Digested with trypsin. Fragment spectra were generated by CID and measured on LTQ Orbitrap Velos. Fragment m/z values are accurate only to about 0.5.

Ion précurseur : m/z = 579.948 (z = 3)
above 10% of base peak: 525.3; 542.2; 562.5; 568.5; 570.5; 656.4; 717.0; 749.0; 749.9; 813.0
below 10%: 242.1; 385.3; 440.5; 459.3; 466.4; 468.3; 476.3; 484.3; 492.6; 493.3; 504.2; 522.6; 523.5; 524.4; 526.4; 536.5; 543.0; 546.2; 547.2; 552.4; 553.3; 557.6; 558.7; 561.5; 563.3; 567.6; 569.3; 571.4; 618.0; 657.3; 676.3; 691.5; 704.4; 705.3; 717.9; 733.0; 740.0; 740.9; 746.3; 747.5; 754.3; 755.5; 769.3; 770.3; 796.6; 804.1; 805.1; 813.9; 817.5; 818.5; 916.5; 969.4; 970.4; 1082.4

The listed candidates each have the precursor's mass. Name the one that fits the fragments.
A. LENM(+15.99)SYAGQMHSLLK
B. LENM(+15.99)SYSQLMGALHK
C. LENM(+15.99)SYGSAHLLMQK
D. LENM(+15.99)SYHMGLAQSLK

Answer: B
The b and y ions that match come to 8 for A, 14 for B, 11 for C and 9 for D.

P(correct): 0.99
Identified fragments: 385.3 [y7++], 468.3 [y4], 504.2 [b4], 525.3 [y5], 526.4 [y5 13C], 542.2 [b9++ or y14+++], 618.0 [y11++], 656.4 [y6], 657.3 [y6 13C], 691.5 [y12++], 754.3 [b6], 755.5 [b6 13C], 796.6 [b14++], 813.0 [y14++], 969.4 [b8], 970.4 [b8 13C]